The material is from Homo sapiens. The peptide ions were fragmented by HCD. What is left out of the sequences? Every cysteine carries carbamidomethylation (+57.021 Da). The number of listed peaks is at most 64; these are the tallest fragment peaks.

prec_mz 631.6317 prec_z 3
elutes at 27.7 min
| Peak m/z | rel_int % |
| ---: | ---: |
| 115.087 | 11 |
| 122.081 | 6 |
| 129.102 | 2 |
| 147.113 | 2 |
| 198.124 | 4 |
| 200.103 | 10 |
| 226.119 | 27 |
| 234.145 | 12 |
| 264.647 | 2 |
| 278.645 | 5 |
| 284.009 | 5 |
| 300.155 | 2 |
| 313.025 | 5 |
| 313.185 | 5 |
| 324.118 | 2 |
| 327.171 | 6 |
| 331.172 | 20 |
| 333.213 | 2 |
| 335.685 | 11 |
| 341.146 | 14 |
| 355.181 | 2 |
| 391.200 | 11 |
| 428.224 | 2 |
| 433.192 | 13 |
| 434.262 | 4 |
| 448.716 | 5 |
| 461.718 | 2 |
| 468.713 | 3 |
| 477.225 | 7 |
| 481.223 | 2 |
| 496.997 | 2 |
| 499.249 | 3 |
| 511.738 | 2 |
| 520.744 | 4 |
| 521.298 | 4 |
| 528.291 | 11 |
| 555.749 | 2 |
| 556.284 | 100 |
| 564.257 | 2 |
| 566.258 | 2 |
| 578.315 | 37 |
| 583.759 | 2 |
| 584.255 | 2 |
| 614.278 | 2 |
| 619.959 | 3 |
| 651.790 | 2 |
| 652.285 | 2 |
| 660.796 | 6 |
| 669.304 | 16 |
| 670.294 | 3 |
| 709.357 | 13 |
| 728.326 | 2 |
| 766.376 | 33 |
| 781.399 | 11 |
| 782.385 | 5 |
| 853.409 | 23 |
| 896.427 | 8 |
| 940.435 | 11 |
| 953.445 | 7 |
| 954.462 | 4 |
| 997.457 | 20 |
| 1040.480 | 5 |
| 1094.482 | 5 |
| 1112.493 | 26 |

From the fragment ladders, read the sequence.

The precursor m/z of 631.6317 at charge 3+ translates to a neutral mass of 1891.873 Da.

For the y series, read from the C-terminus and start from water plus a proton (19.018):
y1 147.113: +128.095 = K
y2 234.145: +87.032 = S
y3 333.213: +99.068 = V
y4 434.262: +101.049 = T
y5 521.298: +87.036 = S
y6 578.315: +57.017 = G
y7 709.357: +131.042 = M
y8 766.376: +57.019 = G
y9 853.409: +87.033 = S
y10 940.435: +87.026 = S
y11 997.457: +57.022 = G
y12 1112.493: +115.036 = a mass that would fit D
Spacing between the final y ion and MH+: 780.39 = residues not identified by this step

From the N-terminus, the b series, with one proton (1.007) as its origin:
b 331.172: +330.165 = residues not identified by this step
b 428.224: +97.052 = P
b 556.284: +128.060 = Q
b 781.399: +225.115 = a gap that could be P + Q
b 896.427: +115.028 = a mass that would fit D
b 953.445: +57.018 = G
b 1040.480: +87.035 = S

These steps get as far as (330.165 Da)PQ(225.115 Da)(115.028 Da)GSSGMGSTVSK, leaving the gaps open.

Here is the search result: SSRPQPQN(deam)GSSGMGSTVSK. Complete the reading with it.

SSR accounts for the 330.165 gap (calc. 330.165).
PQ accounts for the 225.115 gap (calc. 225.111).
N(deam) accounts for the 115.028 gap (calc. 115.027).
Peptide mass: 1891.869 Da (calculated).

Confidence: 99%
Annotation: 556.284 is b5, 578.315 is y6, 766.376 is y8, 226.119 is PQ internal, 1112.493 is y12, 853.409 is y9, 331.172 is b3, 997.457 is y11, 669.304 is y14²⁺, 341.146 is PQN(deam) internal, 709.357 is y7, 234.145 is y2, 940.435 is y10, 528.291 is a5, 391.200 is b7²⁺, 781.399 is b7, 896.427 is b8, 953.445 is b9, 477.225 is b9²⁺, 327.171 is b6²⁺, 660.796 is y14-NH3²⁺, 448.716 is b8²⁺, 1094.482 is y12-H2O, 1040.480 is b10, 278.645 is b5²⁺, 520.744 is b10²⁺, 198.124 is PQ-CO internal, 521.298 is y5, 434.262 is y4, 468.713 is b9-NH3²⁺, 333.213 is y3, 564.257 is b11²⁺, 147.113 is y1, 129.102 is y1-H2O, 511.738 is b10-H2O²⁺, 566.258 is PQPQN(deam) internal, 584.255 is b12-NH3²⁺, 583.759 is b12-H2O²⁺, 355.181 is y7²⁺, 428.224 is b4, 461.718 is y10-H2O²⁺, 555.749 is b11-NH3²⁺